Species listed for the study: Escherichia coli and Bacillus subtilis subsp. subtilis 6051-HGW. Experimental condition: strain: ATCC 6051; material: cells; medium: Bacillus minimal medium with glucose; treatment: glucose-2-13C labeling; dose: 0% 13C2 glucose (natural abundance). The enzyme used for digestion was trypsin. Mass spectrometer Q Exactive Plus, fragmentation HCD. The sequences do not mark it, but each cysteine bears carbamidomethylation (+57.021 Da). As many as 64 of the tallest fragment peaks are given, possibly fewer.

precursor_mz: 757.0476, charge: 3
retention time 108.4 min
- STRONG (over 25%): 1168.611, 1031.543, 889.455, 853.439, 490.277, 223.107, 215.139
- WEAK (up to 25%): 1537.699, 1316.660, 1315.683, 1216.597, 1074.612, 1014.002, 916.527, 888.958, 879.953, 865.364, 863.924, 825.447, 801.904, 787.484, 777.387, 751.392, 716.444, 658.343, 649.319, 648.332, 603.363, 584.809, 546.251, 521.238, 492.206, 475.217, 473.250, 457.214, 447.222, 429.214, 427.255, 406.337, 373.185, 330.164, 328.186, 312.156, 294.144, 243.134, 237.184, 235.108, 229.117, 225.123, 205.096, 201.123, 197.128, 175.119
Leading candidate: ELSYAGFSVFHDEALIPAFR - 99%
Modifications: none
Chemical formula: C107H153N25O30
Precursor mass error: -0.2 ppm
Source protein: Aspartokinase 3 (yclM, P94417)
Protein positions: 248-267
Neutral mass: 2268.121 Da
Interpreted peaks:
175.119  y1+
201.123  internal LS
205.096  internal GF
215.139  a2+
225.123  b2-H2O+
235.108  internal YA
243.134  b2+
312.156  b3-H2O+
330.164  b3+
427.255  internal EALI
473.250  y4-NH3+
475.217  b4-H2O+
490.277  y4+
546.251  b5-H2O+
584.809  y10++
603.363  y5+
658.343  y11++
716.444  y6+
751.392  y13++
787.484  y7+
853.439  y15++
879.953  y16-H2O++
888.958  y16++
889.455  y16++ iso1
916.527  y8+
1014.002  y18++
1031.543  y9+
1168.611  y10+
1315.683  y11+